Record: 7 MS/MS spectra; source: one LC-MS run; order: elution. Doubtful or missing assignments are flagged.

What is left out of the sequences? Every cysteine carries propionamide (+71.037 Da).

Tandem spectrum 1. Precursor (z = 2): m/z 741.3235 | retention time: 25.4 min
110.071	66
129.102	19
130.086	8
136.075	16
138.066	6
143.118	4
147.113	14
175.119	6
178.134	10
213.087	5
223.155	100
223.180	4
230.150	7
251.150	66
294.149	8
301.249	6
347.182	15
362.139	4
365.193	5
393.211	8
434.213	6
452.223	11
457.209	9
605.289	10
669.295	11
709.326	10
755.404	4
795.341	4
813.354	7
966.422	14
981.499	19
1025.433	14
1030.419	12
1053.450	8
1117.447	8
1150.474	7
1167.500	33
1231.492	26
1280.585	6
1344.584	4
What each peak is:
mz,ion
147.113,y1
294.149,y2
457.209,y3
669.295,y5
1030.419,y8
1117.447,y9
1231.492,y10
1344.584,y11
251.150,b2
365.193,b3
452.223,b4
813.354,b7
1025.433,b9
129.102,y1-18
130.086,y1-17
230.150,y2-64
393.211,y3-64
605.289,y5-64
966.422,y8-64
1053.450,y9-64
1167.500,y10-64
1280.585,y11-64
347.182,b3-18
434.213,b4-18
795.341,b7-18
223.155,a2
709.326,prec-64(2+)
213.087,internal PD
362.139,internal PM(diox)T
110.071,imm H
136.075,imm Y
Best match: HINSPM(diox)TPDYM(ox)K
P(correct): 0.85
Also possible: something unlisted, 0.15
Backbone bonds with an ion: 8 of 11

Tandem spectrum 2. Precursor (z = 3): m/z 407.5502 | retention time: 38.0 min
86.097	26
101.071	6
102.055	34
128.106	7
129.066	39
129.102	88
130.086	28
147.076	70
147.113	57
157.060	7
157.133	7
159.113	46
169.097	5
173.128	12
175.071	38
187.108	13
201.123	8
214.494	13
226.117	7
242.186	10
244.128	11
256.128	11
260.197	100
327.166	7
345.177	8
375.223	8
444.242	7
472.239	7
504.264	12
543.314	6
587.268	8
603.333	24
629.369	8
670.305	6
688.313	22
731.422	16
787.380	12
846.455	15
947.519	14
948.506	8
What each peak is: no assignments
Best match: no reliable match

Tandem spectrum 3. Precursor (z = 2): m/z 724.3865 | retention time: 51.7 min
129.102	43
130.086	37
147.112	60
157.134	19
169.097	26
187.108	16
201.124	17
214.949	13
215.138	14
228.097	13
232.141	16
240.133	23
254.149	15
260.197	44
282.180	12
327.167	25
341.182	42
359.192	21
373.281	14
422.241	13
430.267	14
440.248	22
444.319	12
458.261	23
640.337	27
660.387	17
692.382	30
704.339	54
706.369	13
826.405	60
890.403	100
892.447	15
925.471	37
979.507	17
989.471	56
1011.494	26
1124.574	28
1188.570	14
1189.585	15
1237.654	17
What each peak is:
mz,ion
147.112,y1
260.197,y2
373.281,y3
444.319,y4
1188.570,b10
129.102,y1-18
130.086,y1-17
215.138,a2
Best match: LEDM(diox)RMPVALLK
P(correct): 0.30
Also possible: LEDMRM(diox)PVALLK, 0.10; something unlisted, 0.60

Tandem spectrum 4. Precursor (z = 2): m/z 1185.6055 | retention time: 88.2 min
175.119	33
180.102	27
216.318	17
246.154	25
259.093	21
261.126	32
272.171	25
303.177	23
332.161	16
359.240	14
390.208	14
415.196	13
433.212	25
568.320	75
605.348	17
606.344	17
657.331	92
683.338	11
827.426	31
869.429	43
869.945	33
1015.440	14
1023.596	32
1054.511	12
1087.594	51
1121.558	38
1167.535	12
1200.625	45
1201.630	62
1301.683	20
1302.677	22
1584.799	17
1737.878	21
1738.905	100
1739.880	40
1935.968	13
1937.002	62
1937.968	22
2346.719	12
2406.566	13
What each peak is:
mz,ion
175.119,y1
303.177,y2
657.331,y5
827.426,y7
1200.625,y10
1301.683,y11
1737.878,y16
1935.968,y18
261.126,b2
332.161,b3
433.212,b4
1937.002,b19
415.196,b4-18
1201.630,y10 M+1
1302.677,y11 M+1
Best match: LM(ox)ATPTPGPGQTPLYGLPQEQR isolated at M+2
P(correct): 0.95
Backbone bonds with an ion: 11 of 21

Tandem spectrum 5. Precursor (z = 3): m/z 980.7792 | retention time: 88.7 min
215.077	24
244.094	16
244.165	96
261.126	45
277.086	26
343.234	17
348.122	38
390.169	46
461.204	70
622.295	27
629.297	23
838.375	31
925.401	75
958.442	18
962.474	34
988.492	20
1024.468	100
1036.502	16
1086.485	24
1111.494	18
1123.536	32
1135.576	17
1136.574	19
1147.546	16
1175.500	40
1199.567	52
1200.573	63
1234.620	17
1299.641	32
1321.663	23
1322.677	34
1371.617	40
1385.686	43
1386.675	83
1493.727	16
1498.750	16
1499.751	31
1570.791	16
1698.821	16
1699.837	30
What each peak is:
mz,ion
622.295,y5
838.375,y7
925.401,y8
1024.468,y9
1123.536,y10
Best match: SESPEYKGIMGYTEDQVVSTDFQGDR isolated at M+2
P(correct): 0.60
Also possible: something unlisted, 0.40

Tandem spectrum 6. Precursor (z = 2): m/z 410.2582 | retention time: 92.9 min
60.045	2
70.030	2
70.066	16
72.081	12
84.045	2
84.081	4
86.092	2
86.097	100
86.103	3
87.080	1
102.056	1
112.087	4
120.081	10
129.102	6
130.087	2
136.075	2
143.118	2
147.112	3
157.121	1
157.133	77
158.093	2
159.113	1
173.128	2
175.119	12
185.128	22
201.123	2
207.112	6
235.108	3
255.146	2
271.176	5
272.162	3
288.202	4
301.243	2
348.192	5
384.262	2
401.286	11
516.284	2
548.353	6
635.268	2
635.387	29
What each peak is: no assignments
Best match: no confident match

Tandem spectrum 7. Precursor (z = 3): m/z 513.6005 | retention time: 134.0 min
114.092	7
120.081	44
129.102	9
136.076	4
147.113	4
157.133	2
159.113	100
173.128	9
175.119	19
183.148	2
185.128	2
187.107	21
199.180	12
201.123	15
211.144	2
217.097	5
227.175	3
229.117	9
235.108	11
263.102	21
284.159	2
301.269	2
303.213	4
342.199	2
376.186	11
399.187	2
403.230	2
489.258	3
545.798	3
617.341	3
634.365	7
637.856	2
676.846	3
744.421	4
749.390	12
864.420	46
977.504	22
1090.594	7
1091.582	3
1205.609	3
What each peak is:
mz,ion
175.119,y1
303.213,y2
634.365,y4
749.390,y5
864.420,y6
977.504,y7
489.258,y7(2+)
1090.594,y8
545.798,y8(2+)
1205.609,y9
676.846,y10(2+)
187.107,b2
617.341,y4-17
159.113,a2
199.180,internal LI-28
201.123,internal DL-28
227.175,internal LI
229.117,internal DL
235.108,internal FD-28
263.102,internal FD
342.199,internal DLI
376.186,internal FDL
120.081,imm F
Best match: SVFDLIDDW(diox)LKR
P(correct): 0.90
Backbone bonds with an ion: 9 of 11

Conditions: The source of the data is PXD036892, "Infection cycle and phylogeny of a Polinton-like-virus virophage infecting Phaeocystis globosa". Recorded for this sample: method: Q Exactive HF. Protease used: trypsin. Dissociation method: HCD.